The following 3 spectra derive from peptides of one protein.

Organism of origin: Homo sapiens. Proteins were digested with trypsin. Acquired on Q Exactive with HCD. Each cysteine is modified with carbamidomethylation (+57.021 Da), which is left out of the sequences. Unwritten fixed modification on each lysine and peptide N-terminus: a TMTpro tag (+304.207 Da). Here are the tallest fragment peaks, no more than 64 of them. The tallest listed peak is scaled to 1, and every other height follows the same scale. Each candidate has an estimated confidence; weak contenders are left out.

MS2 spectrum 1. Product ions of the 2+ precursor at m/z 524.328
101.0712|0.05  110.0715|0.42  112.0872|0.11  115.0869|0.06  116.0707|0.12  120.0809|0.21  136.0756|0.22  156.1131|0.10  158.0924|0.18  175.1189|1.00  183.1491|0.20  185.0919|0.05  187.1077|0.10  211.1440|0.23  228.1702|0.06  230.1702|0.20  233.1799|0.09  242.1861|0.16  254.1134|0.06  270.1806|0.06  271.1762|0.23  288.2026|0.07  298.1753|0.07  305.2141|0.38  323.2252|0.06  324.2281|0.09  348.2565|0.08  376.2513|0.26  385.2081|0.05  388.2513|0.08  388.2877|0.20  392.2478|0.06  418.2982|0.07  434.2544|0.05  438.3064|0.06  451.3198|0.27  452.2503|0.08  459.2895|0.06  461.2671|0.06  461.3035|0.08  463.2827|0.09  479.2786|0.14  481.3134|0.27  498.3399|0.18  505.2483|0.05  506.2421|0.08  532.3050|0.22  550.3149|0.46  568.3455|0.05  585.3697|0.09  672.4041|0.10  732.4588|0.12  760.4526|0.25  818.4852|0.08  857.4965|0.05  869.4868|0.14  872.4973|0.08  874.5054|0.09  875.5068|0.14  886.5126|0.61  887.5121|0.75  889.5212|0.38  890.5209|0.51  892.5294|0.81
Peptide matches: {"ASSPLLR": "95%"}
Peak assignments: {"112.0872": "immonium R-17", "158.0924": "y1-17", "175.1189": "y1", "271.1762": "y2-17", "288.2026": "y2", "298.1753": "internal-SPL", "305.2141": "cleaved tag", "324.2281": "internal-PLL", "348.2565": "a1", "376.2513": "b1", "385.2081": "internal-SSPL", "463.2827": "b2", "481.3134": "y4-17", "498.3399": "y4", "532.3050": "b3-18", "550.3149": "b3", "568.3455": "y5-17", "585.3697": "y5", "672.4041": "y6", "732.4588": "a5", "760.4526": "b5"}

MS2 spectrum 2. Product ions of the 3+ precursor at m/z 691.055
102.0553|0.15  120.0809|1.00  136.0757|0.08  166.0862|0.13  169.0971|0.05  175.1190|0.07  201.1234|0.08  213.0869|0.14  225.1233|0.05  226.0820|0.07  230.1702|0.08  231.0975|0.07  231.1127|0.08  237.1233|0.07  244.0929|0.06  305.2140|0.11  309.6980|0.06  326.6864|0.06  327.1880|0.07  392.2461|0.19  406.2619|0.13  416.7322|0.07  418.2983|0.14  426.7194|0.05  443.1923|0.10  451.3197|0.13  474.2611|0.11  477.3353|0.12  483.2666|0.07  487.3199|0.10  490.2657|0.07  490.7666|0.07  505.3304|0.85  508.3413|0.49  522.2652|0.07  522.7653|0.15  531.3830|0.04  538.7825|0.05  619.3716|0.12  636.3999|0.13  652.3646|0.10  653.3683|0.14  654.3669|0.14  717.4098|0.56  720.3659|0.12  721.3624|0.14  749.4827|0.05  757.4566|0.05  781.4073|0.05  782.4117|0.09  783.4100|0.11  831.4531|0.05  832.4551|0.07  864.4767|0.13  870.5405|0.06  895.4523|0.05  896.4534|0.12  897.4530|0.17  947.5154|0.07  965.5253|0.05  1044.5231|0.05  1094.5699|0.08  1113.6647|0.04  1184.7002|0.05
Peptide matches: {"SLPDFTELDLQGK": "99%"}
Peak assignments: {"102.0553": "immonium E", "120.0809": "immonium F", "213.0869": "internal-PD", "231.0975": "internal-TE", "305.2140": "cleaved tag", "392.2461": "b1", "451.3197": "y1", "477.3353": "a2", "487.3199": "b2-18", "505.3304": "b2", "508.3413": "y2", "619.3716": "y3-17", "636.3999": "y3", "717.4098": "b4", "749.4827": "y4", "831.4531": "y12-18^2+", "864.4767": "b5", "947.5154": "b6-18", "965.5253": "b6", "1094.5699": "b7"}
Likely co-fragmented peptide: ACANPAAGSVILLENLR [z=3] - y1 175.1190, b4 721.3624, y6 757.4566, y7 870.5405, y10 1113.6647, y11 1184.7002

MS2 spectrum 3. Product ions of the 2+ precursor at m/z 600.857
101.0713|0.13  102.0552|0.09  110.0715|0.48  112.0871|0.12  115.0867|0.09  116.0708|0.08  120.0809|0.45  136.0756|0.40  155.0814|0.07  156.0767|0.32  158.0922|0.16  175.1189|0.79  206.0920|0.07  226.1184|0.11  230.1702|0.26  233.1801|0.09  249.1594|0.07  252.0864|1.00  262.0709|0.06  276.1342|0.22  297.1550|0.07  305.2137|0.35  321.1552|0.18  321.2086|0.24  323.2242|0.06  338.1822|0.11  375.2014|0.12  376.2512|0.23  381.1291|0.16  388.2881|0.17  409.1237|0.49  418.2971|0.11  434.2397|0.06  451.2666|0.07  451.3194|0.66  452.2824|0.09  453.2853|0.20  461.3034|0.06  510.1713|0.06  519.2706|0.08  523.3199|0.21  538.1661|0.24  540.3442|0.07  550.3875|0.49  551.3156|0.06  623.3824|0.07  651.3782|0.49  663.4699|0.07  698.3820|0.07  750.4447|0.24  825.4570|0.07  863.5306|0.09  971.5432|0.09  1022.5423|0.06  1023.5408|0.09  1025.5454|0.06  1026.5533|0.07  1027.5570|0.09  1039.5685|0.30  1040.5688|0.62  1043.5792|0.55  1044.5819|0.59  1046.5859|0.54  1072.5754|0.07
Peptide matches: {"AFQVLYR": "99%"}
Peak assignments: {"101.0713": "immonium Q", "112.0871": "immonium R-17", "120.0809": "immonium F", "136.0756": "immonium Y", "158.0922": "y1-17", "175.1189": "y1", "305.2137": "cleaved tag", "321.1552": "y2-17", "338.1822": "y2", "375.2014": "internal-FQV", "376.2512": "b1", "434.2397": "y3-17", "451.2666": "y3", "523.3199": "b2", "623.3824": "a3", "651.3782": "b3", "750.4447": "b4", "825.4570": "y6", "863.5306": "b5"}

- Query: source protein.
  MHC class II regulatory factor RFX1 (RFX1, P22670).

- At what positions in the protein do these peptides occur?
  ASSPLLR (513-519), SLPDFTELDLQGK (582-594), AFQVLYR (607-613).

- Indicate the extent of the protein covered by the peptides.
  The covered part amounts to 27 of 979 residues (3%).